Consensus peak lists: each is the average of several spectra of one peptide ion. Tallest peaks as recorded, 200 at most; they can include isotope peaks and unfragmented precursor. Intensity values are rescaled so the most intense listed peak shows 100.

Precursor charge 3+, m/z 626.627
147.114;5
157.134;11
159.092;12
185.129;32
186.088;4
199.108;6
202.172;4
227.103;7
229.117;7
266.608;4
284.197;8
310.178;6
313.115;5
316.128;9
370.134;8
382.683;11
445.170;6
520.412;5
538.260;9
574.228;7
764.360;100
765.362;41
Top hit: IAVEWESNGQPENNYK
Certainty: strong
Next best: -
Modified residues: none; Share of listed intensity explained: 89%; Bond coverage: 6 of 15
Peak annotations: y(1) = 147.11; a(2) = 157.13; Imm-W = 159.09; b(2) = 185.13; int. GQ = 186.09; int. PE-CO = 199.11; int. PE = 227.10; int. VE = 229.12; b(3) = 284.20; y(2) = 310.18; int. EW = 316.13; y(6)++ = 382.68; int. EWE = 445.17; y(4) = 538.26; y(6) = 764.36; y(6) 13C = 765.36

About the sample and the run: Peptides were fragmented with HCD.